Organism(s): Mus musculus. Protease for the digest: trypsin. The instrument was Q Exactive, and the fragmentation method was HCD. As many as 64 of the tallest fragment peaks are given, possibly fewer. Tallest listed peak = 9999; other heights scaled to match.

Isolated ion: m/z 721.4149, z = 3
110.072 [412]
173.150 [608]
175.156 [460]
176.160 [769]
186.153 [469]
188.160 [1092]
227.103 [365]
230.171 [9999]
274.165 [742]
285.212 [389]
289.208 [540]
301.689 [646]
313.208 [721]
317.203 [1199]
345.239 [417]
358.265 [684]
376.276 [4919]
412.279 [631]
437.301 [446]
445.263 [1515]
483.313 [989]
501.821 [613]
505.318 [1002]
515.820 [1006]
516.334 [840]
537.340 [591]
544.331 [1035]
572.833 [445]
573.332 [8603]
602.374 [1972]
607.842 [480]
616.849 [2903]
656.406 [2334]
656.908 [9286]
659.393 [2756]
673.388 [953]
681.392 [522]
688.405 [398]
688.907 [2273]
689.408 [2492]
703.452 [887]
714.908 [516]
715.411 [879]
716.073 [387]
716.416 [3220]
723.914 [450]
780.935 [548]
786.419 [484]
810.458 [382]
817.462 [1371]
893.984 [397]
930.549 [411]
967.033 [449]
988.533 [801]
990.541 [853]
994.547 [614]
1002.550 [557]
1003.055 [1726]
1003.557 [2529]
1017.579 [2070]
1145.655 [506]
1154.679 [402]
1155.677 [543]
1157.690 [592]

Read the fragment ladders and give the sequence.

The precursor at m/z 721.4149 with charge 3+ has a neutral mass of 2161.223 Da.

We read the y series from the C-terminus, starting from water plus a proton (19.018):
y1 376.276: +357.258 = K(+229.16)
y2 505.318: +129.042 = E
y3 602.374: +97.056 = P
y4 659.393: +57.019 = G
y5 716.416: +57.023 = G
y6 817.462: +101.046 = T
y7 930.549: +113.087 = L/I
y8 1017.579: +87.030 = S
From the final y ion to the full peptide (MH+): 1144.65 = a stretch that the mass alone does not identify

With a proton (1.007) as the starting point, the b ladder from the N-terminus reads:
b1 317.203: +316.196 = S with the terminal +229.16
b2 445.263: +128.060 = Q
b3 544.331: +99.068 = V
b ion 1145.655: +601.324 = a stretch that the mass alone does not identify

That gives [+229.1629]-SQV{601.324}SLTGGPEK[+229.1629]; these steps do not settle the rest. I and L are not distinguished.

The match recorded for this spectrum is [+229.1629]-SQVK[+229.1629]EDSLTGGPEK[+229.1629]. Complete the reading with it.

The gap of 601.324 is K[+229.1629]ED, calculated 601.327.
The peptide's calculated mass is 2161.220 Da.

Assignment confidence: 99%
Marked peaks: 230.171 [tag ion] | 573.332 [b6^2] | 376.276 [y1] | 716.416 [y5] | 616.849 [b7^2] | 659.393 [y4] | 1017.579 [y8] | 602.374 [y3] | 445.263 [b2] | 817.462 [y6] | 317.203 [b1] | 544.331 [b3] | 515.820 [b5^2] | 505.318 [y2] | 673.388 [b8^2] | 715.411 [prec-18^3] | 516.334 [a3] | 358.265 [y1-18] | 301.689 [y3^2] | 780.935 [b11^2] | 289.208 [a1] | 714.908 [b9-18^2] | 1145.655 [b6] | 607.842 [b7-18^2] | 723.914 [b9^2] | 930.549 [y7] | 893.984 [b13^2] | 227.103 [int(PE)]